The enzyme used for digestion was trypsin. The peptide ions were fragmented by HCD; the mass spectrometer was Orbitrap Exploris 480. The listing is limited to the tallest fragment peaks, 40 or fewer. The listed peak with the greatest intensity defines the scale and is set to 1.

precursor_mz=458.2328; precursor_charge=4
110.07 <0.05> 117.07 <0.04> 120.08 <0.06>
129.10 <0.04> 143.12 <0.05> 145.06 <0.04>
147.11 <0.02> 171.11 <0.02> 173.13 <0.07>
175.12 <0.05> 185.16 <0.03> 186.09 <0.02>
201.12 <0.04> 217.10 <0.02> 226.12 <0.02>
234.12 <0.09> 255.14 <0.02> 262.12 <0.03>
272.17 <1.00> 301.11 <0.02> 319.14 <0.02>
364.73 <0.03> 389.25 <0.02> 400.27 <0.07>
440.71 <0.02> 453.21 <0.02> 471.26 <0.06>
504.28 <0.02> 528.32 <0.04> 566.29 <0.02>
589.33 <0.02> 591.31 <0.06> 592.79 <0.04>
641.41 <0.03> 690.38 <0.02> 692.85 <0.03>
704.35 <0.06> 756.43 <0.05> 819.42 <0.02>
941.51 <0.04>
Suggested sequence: SGTSISIHDIEVSDNKK (prob. 99%)
Mods: none
Elemental formula: C76H128N22O30
Calculated mass: 1828.9167 Da
Precursor mass error: -8.0 ppm
Share of listed intensity explained: 18%
Bonds covered: 9 of 16
Peaks accounted for: 110.07 imm. H, 117.07 a2, 129.10 y1-H2O, 145.06 b2, 147.11 y1, 389.25 y3, 440.71 b9-H2O²⁺, 504.28 y4, 591.31 y5, 592.79 y10²⁺, 690.38 y6, 692.85 y12²⁺, 819.42 y7
Probable second peptide in the scan: NFGIGQDIQPKR [z=3] - 175.12 y1, 262.12 b2, 319.14 b3, 400.27 y3, 528.32 y4, 641.41 y5, 756.43 y6, 941.51 y8